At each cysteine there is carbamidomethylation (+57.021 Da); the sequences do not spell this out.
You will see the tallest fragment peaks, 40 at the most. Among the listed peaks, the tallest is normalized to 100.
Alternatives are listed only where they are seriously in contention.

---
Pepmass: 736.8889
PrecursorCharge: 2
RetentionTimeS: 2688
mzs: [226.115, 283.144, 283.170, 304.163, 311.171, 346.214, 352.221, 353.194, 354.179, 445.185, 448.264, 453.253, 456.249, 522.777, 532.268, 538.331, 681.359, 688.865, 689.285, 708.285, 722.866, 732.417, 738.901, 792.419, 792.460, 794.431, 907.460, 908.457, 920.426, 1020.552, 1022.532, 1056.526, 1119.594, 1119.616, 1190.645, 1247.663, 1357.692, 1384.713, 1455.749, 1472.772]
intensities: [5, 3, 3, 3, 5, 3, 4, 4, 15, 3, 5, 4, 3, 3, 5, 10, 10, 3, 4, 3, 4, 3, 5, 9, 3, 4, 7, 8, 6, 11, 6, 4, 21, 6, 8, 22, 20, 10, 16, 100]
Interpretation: PQGAVLDIFDIER 99%
Molecular formula: C66H105N17O21 | Calculated monoisotopic mass: 1471.7671 Da | Mass error: -2.6 ppm | Explained intensity: 67% | Bond coverage: 10 of 12 | Protein: TonB-dependent receptor (CCNA_00338, A0A0H3C5N1) | Protein positions: 127-139 | Species: Caulobacter vibrioides
Fragment ions: 226.115 (b(2)) | 283.144 (b(3)) | 304.163 (y(2)) | 354.179 (b(4)) | 453.253 (b(5)) | 532.268 (y(4)) | 681.359 (b(7)) | 792.419 (y(6)) | 794.431 (b(8)) | 907.460 (y(7)) | 1020.552 (y(8)) | 1056.526 (b(10)) | 1119.594 (y(9)) | 1190.645 (y(10)) | 1247.663 (y(11)) | 1357.692 (y(12)-18) | 1472.772 (precursor)

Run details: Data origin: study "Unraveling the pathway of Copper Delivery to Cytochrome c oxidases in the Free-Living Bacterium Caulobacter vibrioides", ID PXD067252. Sample from Caulobacter vibrioides NA1000. Recorded for this sample: strain: NA1000; material: whole cells. Protease used: trypsin. Measurements were performed with timsTOF Pro as the instrument.